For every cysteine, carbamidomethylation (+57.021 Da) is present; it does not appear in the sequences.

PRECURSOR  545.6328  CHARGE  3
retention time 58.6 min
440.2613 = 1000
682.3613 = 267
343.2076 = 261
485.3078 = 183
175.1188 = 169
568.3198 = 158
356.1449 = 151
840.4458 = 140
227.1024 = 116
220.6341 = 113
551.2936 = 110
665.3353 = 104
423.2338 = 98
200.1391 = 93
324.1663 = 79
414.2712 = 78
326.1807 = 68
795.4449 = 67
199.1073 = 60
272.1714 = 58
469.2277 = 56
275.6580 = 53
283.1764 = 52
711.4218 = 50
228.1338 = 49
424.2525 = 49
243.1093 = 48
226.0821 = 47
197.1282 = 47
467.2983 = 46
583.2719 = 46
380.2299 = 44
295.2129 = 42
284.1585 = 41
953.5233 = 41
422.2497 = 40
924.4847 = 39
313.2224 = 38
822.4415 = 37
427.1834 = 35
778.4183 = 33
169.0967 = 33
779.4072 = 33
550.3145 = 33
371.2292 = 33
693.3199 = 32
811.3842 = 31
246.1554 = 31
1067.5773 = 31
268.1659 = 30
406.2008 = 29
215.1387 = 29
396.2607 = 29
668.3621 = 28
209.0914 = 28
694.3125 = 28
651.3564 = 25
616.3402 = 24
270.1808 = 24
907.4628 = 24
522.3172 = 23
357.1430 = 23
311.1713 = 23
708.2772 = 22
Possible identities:
  AKLTAPEELNQPPAR, 0.99
Modified residues: none | Theoretical neutral mass: 1633.8788 Da | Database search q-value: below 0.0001 | Taxon: Ruegeria pomeroyi | Measured neutral mass: 1633.877 Da | Order not fixed by the main ion series: A1-K2, P6-E7
Peak labels:
169.0967 int(AP)
175.1188 y1
197.1282 int(LT-H2O)
199.1073 int(PE-CO)
200.1391 b2
209.0914 int(PE-H2O)
215.1387 int(LT)
220.6341 y4^2
227.1024 int(PE)
228.1338 int(LN)
243.1093 int(NQ)
246.1554 y2
295.2129 b3-H2O
313.2224 b3
326.1807 y3-NH3
343.2076 y3
356.1449 int(PEE)
396.2607 b4-H2O
414.2712 b4
422.2497 y4-H2O
423.2338 y4-NH3
427.1834 int(APEE)
440.2613 y4
467.2983 b5-H2O
469.2277 int(PEEL)
485.3078 b5
551.2936 y5-NH3
568.3198 y5
583.2719 int(PEELN)
665.3353 y6-NH3
682.3613 y6
778.4183 y7-NH3
795.4449 y7
822.4415 b8-H2O
840.4458 b8
907.4628 y8-NH3
924.4847 y8
953.5233 b9
1067.5773 b10

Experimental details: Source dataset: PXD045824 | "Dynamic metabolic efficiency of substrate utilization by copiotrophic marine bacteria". Species listed for the study: Alteromonas macleodii and Ruegeria pomeroyi DSS-3. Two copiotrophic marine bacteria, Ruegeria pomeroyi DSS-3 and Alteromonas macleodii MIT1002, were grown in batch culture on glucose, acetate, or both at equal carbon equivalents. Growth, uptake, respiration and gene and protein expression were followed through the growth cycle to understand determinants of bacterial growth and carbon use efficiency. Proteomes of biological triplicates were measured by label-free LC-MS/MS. Experimental condition: strain: DSS-3; material: cells; medium: acetate. Peptides were generated by digestion with trypsin. Run on Orbitrap Fusion.